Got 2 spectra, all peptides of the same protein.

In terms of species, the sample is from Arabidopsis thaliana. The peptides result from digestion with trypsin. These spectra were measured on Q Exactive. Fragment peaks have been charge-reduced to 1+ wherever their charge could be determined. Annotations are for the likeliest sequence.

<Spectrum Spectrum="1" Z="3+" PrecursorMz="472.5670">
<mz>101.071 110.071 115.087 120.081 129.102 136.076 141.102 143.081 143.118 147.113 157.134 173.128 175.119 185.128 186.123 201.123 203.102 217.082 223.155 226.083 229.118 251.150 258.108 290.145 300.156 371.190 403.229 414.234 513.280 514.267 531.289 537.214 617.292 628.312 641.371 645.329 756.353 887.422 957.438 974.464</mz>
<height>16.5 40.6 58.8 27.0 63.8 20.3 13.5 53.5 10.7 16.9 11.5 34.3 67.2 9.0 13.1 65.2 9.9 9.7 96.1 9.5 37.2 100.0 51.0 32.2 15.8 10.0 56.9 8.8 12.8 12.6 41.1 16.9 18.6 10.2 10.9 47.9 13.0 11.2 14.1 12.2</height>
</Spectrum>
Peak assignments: imm Q at 101.071 | a2 at 115.087 | b2 at 143.081 | int(LA-CO) at 157.134 | y1 at 175.119 | int(LA) at 185.128 | int(DL-CO) at 201.123 | int(DL) at 229.118 | b3 at 258.108 | y2 at 290.145 | int(ADL) at 300.156 | b4 at 371.190 | y3 at 403.229 | y4-H2O at 513.280 | y4-NH3 at 514.267 | y4 at 531.289 | y5 at 645.329 | y7 at 887.422 | y8-NH3 at 957.438 | y8 at 974.464
Proposed sequence: AADLASNQNQLDR
Confidence in the match: 99%

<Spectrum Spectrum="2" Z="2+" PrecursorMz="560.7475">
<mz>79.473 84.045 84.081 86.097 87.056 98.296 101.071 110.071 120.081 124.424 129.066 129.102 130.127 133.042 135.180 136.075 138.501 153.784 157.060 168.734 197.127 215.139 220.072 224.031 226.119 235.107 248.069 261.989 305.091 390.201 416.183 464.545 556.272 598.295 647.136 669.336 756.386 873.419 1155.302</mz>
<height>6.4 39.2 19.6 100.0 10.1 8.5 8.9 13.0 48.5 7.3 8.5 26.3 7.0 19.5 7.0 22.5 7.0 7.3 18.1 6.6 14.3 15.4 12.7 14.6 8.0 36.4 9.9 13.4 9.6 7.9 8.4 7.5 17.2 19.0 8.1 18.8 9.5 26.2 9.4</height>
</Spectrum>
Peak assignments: imm E-H2O at 84.045 | imm F at 120.081 | a1 at 133.042 | a2 at 220.072 | b2 at 248.069 | b3 at 305.091 | y4 at 598.295 | y5 at 669.336 | y7 at 873.419
Proposed sequence: C[+57.0215]SGFAFERF
Confidence in the match: 98%

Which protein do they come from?
12S seed storage protein CRB (CRB, P15456).

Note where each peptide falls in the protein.
CSGFAFERF (63-71), AADLASNQNQLDR (167-179).

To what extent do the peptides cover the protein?
covered=22; length=455 residues; coverage=5%